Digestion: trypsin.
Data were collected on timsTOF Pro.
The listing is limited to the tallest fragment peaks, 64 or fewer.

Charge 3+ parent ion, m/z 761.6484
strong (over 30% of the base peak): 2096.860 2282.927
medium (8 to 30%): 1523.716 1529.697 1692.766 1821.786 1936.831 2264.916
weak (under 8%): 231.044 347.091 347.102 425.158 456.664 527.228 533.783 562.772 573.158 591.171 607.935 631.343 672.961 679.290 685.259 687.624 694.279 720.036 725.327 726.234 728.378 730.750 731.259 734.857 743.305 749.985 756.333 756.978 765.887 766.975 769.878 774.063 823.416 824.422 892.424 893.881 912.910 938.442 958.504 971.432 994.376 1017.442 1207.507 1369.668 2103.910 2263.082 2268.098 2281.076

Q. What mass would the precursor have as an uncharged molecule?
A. 2281.923 Da, from (m/z − 1.00728) × 3.

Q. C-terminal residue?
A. Residue: lysine (K).

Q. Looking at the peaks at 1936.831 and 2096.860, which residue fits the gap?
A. The gap amounts to 160.029; the matching residue is cysteine (C) with carbamidomethylation at residue mass 160.031.

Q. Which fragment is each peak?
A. 347.10 b3; 533.78 y9²⁺; 573.16 b5-H2O; 591.17 b5; 730.75 b12²⁺; 823.42 y7; 938.44 y8; 1369.67 y12; 1529.70 y13; 1692.77 y14; 1821.79 y15; 1936.83 y16; 2096.86 y17; 2282.93 p

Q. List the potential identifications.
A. GEC(+57.02)DEYC(+57.02)GVM(+15.99)KDGETEFLK (prob. 0.99)

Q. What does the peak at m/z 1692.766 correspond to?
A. Assignment for m/z 1692.766: y14, i.e. the last 14 residues (YCGVMKDGETEFLK), charge 1+.